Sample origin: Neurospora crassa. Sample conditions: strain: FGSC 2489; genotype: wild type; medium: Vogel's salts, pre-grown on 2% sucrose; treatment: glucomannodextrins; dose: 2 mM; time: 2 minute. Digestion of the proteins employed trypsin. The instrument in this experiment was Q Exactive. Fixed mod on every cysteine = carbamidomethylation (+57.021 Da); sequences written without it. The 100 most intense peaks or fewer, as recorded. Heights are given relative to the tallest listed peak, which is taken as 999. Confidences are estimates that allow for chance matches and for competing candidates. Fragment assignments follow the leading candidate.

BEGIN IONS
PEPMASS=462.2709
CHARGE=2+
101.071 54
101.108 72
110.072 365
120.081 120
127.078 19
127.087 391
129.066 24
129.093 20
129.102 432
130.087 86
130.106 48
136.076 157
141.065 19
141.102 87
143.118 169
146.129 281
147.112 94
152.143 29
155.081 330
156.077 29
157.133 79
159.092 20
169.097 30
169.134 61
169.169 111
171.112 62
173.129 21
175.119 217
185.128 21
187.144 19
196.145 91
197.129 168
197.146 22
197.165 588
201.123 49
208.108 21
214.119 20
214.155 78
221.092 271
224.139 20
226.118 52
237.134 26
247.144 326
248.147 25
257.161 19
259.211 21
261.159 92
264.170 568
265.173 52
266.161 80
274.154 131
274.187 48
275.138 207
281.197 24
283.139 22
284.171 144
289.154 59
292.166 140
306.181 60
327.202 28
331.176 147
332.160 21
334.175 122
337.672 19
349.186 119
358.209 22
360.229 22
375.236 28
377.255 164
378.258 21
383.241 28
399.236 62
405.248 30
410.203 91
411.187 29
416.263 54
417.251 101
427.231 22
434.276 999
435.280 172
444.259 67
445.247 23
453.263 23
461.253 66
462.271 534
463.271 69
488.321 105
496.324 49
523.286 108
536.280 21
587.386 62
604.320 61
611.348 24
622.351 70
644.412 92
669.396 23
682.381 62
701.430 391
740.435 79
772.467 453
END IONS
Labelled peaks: precursor++ 462.271; y1-H2O 129.102; imm(H) 110.072; y2 284.171; b5-H2O 523.286; y1 147.112; b4-H2O 410.203; y1-NH3 130.087; y2-H2O 266.161; a2 214.155; imm(K) 101.108; b6-H2O 622.351; y6 682.381; y5++ 306.181; a1 101.071; y4 496.324; y1-H2O 13C 130.106; b4-NH3 411.187; y3 383.241; y5 611.348; precursor-H2O++ 453.263; b2-H2O 224.139
Peptide: QLADLVHK
Certainty: 0.90
Modified residues: none
Molecular formula: C41H70N12O12
Monoisotopic mass: 922.5236 Da
Precursor error: +3.9 ppm
Share of listed intensity explained: 22%
Protein's organism: Neurospora crassa
Observed mass: 922.527 Da
Stretches of unproven order: Q1-L2